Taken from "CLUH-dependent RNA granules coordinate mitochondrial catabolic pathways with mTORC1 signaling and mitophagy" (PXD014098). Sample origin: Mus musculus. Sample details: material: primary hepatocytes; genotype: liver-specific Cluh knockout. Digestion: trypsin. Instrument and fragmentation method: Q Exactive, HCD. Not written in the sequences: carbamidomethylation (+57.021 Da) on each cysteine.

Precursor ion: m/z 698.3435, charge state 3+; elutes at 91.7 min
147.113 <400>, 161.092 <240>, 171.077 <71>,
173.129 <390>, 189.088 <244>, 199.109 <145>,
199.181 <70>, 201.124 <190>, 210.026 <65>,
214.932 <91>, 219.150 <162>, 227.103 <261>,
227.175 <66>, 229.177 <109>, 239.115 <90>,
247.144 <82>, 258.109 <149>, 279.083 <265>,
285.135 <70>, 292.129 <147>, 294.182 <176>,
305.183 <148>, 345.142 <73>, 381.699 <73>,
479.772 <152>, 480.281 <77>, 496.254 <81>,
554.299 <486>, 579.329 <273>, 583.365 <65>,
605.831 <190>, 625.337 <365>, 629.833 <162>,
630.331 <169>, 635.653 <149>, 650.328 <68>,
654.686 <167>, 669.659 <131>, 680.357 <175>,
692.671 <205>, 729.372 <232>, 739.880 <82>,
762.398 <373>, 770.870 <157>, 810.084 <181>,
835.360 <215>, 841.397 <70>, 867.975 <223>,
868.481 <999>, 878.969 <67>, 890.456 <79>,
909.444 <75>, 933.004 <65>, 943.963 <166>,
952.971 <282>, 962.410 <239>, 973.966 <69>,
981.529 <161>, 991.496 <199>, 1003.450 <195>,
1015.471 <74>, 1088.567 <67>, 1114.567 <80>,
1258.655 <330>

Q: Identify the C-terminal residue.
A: K = lysine.

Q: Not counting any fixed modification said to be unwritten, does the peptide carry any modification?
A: No, nothing to report.

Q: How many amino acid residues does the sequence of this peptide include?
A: Number of residues: 19.

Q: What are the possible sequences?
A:
- STSSSFHTPAVTQHAPYFK [secure]

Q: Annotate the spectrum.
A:
147.113 y1
161.092 a2
171.077 b2-H2O
173.129 internal-VT-CO
189.088 b2
199.109 internal-TP
201.124 internal-VT
239.115 internal-HT
258.109 b3-H2O
285.135 internal-FH
294.182 y2
345.142 b4-H2O
381.699 y6(2+)
496.254 y8(2+)
554.299 y4
625.337 y5
629.833 y11(2+)
630.331 y11(2+) 13C
635.653 y17(3+)
680.357 y12(2+)
692.671 parent-NH3(3+)
739.880 y13-H2O(2+)
762.398 y6
835.360 b8
890.456 y7
909.444 y16(2+)
943.963 y17-H2O(2+)
952.971 y17(2+)
973.966 b18(2+)
991.496 y8
1003.450 b10
1258.655 y11